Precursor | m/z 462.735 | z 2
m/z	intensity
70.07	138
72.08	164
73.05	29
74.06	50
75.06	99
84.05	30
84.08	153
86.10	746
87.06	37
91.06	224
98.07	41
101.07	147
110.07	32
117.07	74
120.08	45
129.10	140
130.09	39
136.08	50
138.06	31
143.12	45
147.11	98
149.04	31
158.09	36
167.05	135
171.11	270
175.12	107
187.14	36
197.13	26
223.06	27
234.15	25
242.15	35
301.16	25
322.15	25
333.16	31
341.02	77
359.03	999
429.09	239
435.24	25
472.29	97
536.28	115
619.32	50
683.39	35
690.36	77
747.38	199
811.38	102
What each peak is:
y1+ +R	175.12
y2+ +M[+15.9949]	322.15
y3+ +L	435.24
y4+ +T	536.28
y7+ +GAM[+15.9949]	811.38
b2+ +LG	171.11
b3+ +A	242.15
y1-NH3+	158.09
y4-CH4SO+	472.29
y5-CH4SO+	619.32
y5-H2O++	333.16
y6-CH4SO+	690.36
y7-CH4SO+	747.38
a2+	143.12
immonium T	74.06
immonium L/I	86.10
Assignment: LGAM[+15.9949]TLM[+15.9949]R - near certain, 99%
Calculated mass: 923.4569 Da
Bond coverage: 7 of 7
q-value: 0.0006
Organism: Chlamydomonas reinhardtii

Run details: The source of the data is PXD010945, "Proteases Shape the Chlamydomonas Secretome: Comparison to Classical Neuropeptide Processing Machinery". Taxon: Chlamydomonas reinhardtii. Recorded for this sample: material: soluble secretome of mating gametes; extract: SDS-PAGE gel slice, tryptic digest. Enzyme: trypsin. Data acquired on Orbitrap Fusion.